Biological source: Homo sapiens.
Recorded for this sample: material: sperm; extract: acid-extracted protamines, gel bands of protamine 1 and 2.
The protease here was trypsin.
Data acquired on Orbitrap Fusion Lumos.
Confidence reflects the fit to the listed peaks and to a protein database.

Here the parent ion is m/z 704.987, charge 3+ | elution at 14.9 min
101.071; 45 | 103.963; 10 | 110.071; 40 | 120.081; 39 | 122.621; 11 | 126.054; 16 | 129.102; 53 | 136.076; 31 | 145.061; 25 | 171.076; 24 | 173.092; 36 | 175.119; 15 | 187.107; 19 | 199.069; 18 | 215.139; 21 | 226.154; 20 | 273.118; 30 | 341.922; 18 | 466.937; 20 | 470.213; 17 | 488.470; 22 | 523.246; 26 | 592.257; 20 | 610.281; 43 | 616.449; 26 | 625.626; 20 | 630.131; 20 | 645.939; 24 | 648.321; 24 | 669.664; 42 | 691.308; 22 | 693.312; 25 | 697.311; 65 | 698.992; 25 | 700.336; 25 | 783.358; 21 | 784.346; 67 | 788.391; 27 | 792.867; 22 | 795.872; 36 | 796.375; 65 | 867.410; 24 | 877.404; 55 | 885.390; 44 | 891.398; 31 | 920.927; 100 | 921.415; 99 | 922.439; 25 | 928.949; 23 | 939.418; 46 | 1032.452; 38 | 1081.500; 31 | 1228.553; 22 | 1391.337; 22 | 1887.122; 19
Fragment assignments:
175.119  y1
523.246  y5
610.281  y6
697.311  y7
784.346  y8
885.390  y9
1032.452  y10
795.872  y15^2
877.404  y16^2
920.927  y17^2
145.061  b2
273.118  b3
1081.500  b10
1228.553  b11
700.336  y13-NH3^2
698.992  parent-H2O^3
101.071  Imm-Q
120.081  Imm-F
136.076  Imm-Y
796.375  y15^2 13C
Top candidate: SGQSYSSREVFTSSSSSSSR (0.99)
Modified residues: none | Monoisotopic mass: 2111.9356 Da | Share of listed intensity explained: 47% | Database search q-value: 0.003 | Organism: Homo sapiens | Measured neutral mass: 2111.939 Da | Stretches of unproven order: S1-G2, S6-V10